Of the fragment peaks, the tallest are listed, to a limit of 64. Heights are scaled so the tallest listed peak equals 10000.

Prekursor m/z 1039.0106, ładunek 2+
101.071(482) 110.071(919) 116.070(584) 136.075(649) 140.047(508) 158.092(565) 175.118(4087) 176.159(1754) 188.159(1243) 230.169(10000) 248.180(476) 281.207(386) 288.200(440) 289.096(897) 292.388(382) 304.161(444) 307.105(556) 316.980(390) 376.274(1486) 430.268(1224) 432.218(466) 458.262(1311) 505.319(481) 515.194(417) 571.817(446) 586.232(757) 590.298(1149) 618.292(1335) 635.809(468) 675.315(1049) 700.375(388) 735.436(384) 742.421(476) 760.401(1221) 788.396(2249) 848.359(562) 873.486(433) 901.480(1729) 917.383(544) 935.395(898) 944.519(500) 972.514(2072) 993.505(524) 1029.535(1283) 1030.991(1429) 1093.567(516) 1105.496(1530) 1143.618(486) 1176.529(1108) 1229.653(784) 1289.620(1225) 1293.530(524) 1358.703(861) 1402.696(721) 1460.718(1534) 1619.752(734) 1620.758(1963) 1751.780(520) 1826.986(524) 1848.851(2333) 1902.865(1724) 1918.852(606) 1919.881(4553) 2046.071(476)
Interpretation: [+229.1629]-PMC[+57.0215]GLLAGLSQC[+57.0215]QQER [confident]
Calculated mass: 2076.0117 Da; Error: -2.5 ppm; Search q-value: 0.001; Protein: Thyroglobulin type-1 domain-containing protein (NEMVEDRAFT_v1g1387, A7S7C4); Species: Nematostella vectensis; Observed mass: 2076.007 Da; Order taken from the database: P1-M2, Q11-Q13
Matched peaks:
101.071(482) [immonium Q] 110.071(919) [n/a] 116.070(584) [n/a] 136.075(649) [n/a] 140.047(508) [n/a] 158.092(565) [y1-NH3] 175.118(4087) [y1] 176.159(1754) [n/a] 188.159(1243) [n/a] 230.169(10000) [tag ion] 248.180(476) [n/a] 281.207(386) [n/a] 288.200(440) [n/a] 289.096(897) [n/a] 292.388(382) [n/a] 304.161(444) [y2] 307.105(556) [n/a] 316.980(390) [n/a] 376.274(1486) [n/a] 430.268(1224) [a2] 432.218(466) [y3] 458.262(1311) [b2] 505.319(481) [n/a] 515.194(417) [n/a] 571.817(446) [n/a] 586.232(757) [n/a] 590.298(1149) [a3] 618.292(1335) [b3] 635.809(468) [n/a] 675.315(1049) [b4] 700.375(388) [n/a] 735.436(384) [n/a] 742.421(476) [n/a] 760.401(1221) [a5] 788.396(2249) [b5] 848.359(562) [y6] 873.486(433) [a6] 901.480(1729) [b6] 917.383(544) [y7-H2O] 935.395(898) [y7] 944.519(500) [a7] 972.514(2072) [b7] 993.505(524) [n/a] 1029.535(1283) [b8] 1030.991(1429) [n/a] 1093.567(516) [n/a] 1105.496(1530) [y9] 1143.618(486) [n/a] 1176.529(1108) [y10] 1229.653(784) [b10] 1289.620(1225) [y11] 1293.530(524) [n/a] 1358.703(861) [n/a] 1402.696(721) [y12] 1460.718(1534) [n/a] 1619.752(734) [y14] 1620.758(1963) [n/a] 1751.780(520) [n/a] 1826.986(524) [n/a] 1848.851(2333) [n/a] 1902.865(1724) [n/a] 1918.852(606) [n/a] 1919.881(4553) [n/a] 2046.071(476) [n/a]

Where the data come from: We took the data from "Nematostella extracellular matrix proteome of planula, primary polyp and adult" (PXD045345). The sample was prepared from Nematostella vectensis. The sample: material: decellularized mesoglea (extracellular matrix). The digesting enzyme was trypsin. Instrument = Q Exactive.